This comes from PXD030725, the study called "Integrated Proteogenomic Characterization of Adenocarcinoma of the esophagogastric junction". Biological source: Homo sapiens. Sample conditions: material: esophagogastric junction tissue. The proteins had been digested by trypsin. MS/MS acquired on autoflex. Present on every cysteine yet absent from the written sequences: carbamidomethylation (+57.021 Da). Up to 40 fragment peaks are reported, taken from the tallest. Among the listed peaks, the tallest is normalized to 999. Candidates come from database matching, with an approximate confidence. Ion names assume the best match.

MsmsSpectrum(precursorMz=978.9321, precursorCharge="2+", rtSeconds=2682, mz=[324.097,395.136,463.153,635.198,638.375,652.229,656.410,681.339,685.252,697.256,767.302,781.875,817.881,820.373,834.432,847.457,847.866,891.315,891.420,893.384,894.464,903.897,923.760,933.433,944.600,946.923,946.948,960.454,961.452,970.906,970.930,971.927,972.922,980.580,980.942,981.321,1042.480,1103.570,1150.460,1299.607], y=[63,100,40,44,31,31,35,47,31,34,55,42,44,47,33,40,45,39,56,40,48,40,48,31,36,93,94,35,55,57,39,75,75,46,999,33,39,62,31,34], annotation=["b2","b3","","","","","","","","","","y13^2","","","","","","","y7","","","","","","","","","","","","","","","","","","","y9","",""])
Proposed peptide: CYASDQEVLDM(+15.99)HGFLR (90%)
Formula: C83H125N23O28S2; Precursor mass error: -0.5 ppm; From protein: Protein PML (PML, P29590); Position in protein: 338-353; Precursor neutral mass: 1955.850 Da; Stretches of unproven order: C1-Y2, S4-E7, V8-L9, D10-R16